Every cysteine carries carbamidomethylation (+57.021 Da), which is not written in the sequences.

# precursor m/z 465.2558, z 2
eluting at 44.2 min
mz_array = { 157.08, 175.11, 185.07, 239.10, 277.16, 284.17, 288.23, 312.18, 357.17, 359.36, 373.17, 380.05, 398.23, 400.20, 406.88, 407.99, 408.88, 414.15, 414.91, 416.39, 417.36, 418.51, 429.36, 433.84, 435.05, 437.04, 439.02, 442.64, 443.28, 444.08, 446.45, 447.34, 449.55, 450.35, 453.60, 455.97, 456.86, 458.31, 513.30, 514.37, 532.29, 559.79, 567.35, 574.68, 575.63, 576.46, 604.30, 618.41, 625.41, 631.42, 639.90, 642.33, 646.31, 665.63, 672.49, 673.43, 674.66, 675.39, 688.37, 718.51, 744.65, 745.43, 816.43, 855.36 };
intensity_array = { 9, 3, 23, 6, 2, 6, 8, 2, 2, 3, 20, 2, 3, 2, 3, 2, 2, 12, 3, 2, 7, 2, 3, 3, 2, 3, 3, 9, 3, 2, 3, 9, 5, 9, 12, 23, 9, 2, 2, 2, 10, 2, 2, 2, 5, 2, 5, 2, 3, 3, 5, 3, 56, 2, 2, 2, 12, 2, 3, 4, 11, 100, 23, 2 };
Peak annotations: 175.11 y1, 288.23 y2, 417.36 y3, 532.29 y4, 646.31 y5, 745.43 y6, 373.17 y6^2+, 816.43 y7, 185.07 b2, 284.17 b3, 398.23 b4, 513.30 b5, 642.33 b6, 157.08 y1-18 or a2, 418.51 y3 isotope
Matches:
* IAVNDELR, probability 99%
PTMs: none | Formula: C39H68N12O14 | Error: -0.8 ppm | Intensity explained: 56% | Backbone bonds with an ion: 7 of 7 | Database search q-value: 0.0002 | Protein match: Ribosomal RNA small subunit methyltransferase H (rsmH, Q07876) | Taxon: Bacillus subtilis

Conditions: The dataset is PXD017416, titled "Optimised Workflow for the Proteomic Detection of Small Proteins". The sample was taken from Bacillus subtilis subsp. subtilis str. 168. Recorded for this sample: strain: 168 trp+; material: cells; extract: trypsin digest; method: LTQ Orbitrap Elite, CID. Digestion protease: trypsin. The spectra were recorded with CID fragmentation. MS2 resolution: low (0.5 m/z tolerance).